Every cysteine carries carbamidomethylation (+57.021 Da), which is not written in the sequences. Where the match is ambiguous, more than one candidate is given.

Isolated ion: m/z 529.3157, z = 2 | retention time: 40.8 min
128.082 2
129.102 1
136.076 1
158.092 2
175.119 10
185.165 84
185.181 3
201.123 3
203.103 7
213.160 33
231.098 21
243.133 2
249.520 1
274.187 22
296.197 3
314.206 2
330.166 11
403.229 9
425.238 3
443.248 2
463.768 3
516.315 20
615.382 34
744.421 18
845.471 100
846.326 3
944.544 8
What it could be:
1. IVTEVIEVR, high
Calculated monoisotopic mass: 1056.6179 Da
Precursor error: -1.0 ppm
Organism: Homo sapiens
Measured neutral mass: 1056.617 Da
Peak identities:
- 158.092: y1-NH3
- 175.119: y1
- 185.165: a2
- 201.123: int(VT)
- 203.103: int(TE-CO)
- 213.160: b2
- 231.098: int(TE)
- 243.133: int(IE)
- 274.187: y2
- 296.197: b3-H2O
- 314.206: b3
- 330.166: int(VTE)
- 403.229: y3
- 425.238: b4-H2O
- 443.248: b4
- 463.768: y8-H2O^2
- 516.315: y4
- 615.382: y5
- 744.421: y6
- 845.471: y7
- 944.544: y8

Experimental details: Sample organism: Homo sapiens. The digesting enzyme was trypsin. Fragmentation type: HCD.